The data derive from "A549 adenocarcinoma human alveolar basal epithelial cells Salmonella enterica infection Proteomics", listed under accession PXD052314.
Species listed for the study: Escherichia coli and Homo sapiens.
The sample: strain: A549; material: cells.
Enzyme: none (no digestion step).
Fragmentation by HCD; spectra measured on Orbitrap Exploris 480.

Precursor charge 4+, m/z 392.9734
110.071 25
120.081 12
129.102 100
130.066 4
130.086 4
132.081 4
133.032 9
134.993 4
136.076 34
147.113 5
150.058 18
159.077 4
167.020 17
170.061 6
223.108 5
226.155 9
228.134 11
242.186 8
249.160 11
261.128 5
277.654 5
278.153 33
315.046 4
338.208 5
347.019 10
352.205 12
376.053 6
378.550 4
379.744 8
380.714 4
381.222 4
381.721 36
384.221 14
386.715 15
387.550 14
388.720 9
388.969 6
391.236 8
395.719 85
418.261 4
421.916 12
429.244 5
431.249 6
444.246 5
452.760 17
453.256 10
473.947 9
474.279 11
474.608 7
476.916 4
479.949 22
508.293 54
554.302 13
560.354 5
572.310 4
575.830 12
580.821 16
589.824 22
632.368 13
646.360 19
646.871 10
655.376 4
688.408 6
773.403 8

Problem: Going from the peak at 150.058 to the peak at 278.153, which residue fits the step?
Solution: Here the gap is 128.095, a match for lysine (K) with its residue mass of 128.095.

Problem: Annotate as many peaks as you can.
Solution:
m/z 150.06: y1
m/z 278.15: y2
m/z 391.24: y3
m/z 554.30: y4
m/z 277.65: y4++
m/z 228.13: y5+++
m/z 352.21: b5++
m/z 395.72: b6++
m/z 444.25: b7++
m/z 508.29: b8++
m/z 589.82: b9++
m/z 646.36: b10++
m/z 431.25: b10+++
m/z 473.95: b11+++
m/z 261.13: y2-NH3
m/z 572.31: b4-H2O
m/z 773.40: b6-NH3
m/z 386.72: b6-H2O++
m/z 580.82: b9-H2O++
m/z 388.72: precursor-NH3++++
m/z 226.16: internal PK
m/z 242.19: internal IK
m/z 136.08: imm. Y
m/z 388.97: precursor-NH3++++ isotope
m/z 474.28: b11+++ isotope

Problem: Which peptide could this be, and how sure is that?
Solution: NRRYLSPKYIKM
Estimated confidence: 0.99